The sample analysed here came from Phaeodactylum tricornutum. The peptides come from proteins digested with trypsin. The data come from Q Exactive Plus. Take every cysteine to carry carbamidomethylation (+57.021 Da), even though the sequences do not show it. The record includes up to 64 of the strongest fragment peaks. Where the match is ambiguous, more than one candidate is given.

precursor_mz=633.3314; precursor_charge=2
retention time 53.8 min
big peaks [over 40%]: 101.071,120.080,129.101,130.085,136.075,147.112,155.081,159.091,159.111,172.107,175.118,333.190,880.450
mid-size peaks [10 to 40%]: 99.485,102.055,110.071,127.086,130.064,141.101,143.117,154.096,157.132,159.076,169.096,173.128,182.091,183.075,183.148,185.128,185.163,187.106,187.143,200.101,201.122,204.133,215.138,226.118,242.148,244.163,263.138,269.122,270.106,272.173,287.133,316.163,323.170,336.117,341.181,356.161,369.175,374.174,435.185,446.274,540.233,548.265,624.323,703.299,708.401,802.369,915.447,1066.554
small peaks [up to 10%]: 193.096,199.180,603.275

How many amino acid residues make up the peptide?
Residue count: 11.

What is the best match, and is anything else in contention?
QASVGDYVLWK
Estimated confidence: very strong

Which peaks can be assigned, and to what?
101.071 a1; 129.101 y1-H2O; 130.085 y1-NH3; 136.075 immonium Y; 147.112 y1; 159.076 internal AS; 159.091 immonium W; 159.111 internal SV-CO; 169.096 internal SV-H2O; 172.107 a2; 182.091 b2-H2O; 183.075 b2-NH3; 187.106 internal SV; 200.101 b2; 263.138 internal YV; 269.122 b3-H2O; 270.106 b3-NH3; 287.133 b3; 316.163 y2-NH3; 333.190 y2; 336.117 internal GDY; 369.175 b4-NH3; 435.185 internal VGDY; 446.274 y3; 540.233 b6-H2O; 624.323 prec-H2O 2+; 703.299 b7-H2O; 708.401 y5; 802.369 b8-H2O; 880.450 y7; 915.447 b9-H2O; 1066.554 y9

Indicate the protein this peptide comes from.
Uncharacterized protein (PHATRDRAFT_44296, B7FTL8), residues 144 to 154.

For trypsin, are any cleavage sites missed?
The peptide contains none.

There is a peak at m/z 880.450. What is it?
That peak, m/z 880.450, is y7: the last 7 residues (GDYVLWK), charge 1+.

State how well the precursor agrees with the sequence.
Compared with the calculated m/z (633.3299), the error amounts to +2.4 ppm.